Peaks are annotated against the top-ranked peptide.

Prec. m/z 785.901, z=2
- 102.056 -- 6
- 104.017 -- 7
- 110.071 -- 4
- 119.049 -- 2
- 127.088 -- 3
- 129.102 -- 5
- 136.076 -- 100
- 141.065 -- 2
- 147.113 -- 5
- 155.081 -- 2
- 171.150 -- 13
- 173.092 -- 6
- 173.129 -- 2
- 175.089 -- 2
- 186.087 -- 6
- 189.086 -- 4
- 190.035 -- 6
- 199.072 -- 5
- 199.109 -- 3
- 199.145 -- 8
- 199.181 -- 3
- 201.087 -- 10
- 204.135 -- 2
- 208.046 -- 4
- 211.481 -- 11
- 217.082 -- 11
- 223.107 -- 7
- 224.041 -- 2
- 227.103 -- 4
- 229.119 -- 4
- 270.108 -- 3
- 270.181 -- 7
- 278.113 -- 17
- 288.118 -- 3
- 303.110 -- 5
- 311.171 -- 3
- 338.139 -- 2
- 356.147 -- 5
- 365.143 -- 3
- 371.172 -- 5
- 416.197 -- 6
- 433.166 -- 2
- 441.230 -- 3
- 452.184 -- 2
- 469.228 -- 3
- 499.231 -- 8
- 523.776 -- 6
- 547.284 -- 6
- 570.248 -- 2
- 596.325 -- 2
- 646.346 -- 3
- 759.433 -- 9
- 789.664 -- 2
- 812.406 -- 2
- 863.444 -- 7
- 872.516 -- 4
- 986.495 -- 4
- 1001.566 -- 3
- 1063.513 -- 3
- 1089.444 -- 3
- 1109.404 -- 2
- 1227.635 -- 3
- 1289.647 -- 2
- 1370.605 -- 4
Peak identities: [(147.11, "y1 +K"), (204.14, "y2 +G"), (547.28, "y5 +NTQ"), (646.35, "y6 +V"), (759.43, "y7 +I"), (872.52, "y8 +I"), (1001.57, "y9 +E"), (1227.64, "y11 +PE"), (229.12, "b2 +LD"), (570.25, "b5 +DPE"), (129.10, "y1-H2O"), (102.06, "imm E")]
Rank 1: LDDPEEIIVNTQGK
Chance of being right: 90%
Other contenders: none
Molecular formula: C67H111N17O26
Matched intensity: 13%
Backbone bonds with an ion: 9 of 13
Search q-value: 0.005
Source protein: 2,3-dihydroxybenzoate-AMP ligase (dhbE, P40871)
Location: 342-355
Taxon: Bacillus subtilis
Measured neutral mass: 1569.787 Da

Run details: The sample was prepared from Bacillus subtilis subsp. subtilis str. 168. Experimental condition: strain: 168. Proteins were subjected to digestion with trypsin. What were the spectra measured on? Q Exactive.